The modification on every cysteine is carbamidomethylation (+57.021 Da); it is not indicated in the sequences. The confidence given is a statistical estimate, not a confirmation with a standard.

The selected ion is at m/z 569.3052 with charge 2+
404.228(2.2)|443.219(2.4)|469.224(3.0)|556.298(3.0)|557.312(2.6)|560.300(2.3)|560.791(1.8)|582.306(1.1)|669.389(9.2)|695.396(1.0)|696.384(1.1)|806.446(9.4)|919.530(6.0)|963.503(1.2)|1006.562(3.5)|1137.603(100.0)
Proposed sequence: MSIHLIHMR
Confidence: 99%
Lower-ranked matches: -
Modified residues: none
Calculated mass: 1136.5947 Da
Share of listed intensity explained: 96%
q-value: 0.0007
Protein match: HIG1 domain family member 1A, mitochondrial (Higd1a, Q9JLR9)
Position in protein: 56-64
Taxon: Mus musculus
Measured neutral mass: 1136.596 Da
Order taken from the database: H7-M8
Assigned peaks:
y3: 443.219
b4: 469.224
y4: 556.298
precursor-H2O^2: 560.300
precursor-NH3^2: 560.791
b5: 582.306
y5: 669.389
b6: 695.396
y6: 806.446
y7: 919.530
b8: 963.503
y8: 1006.562
precursor: 1137.603

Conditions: This sample is of Mus musculus origin. Recorded for this sample: material: kidney. The digesting enzyme was trypsin. Data were collected on timsTOF Pro. These are deconvoluted peaks, so an ion of higher charge, the precursor included, can appear at its 1+ m/z.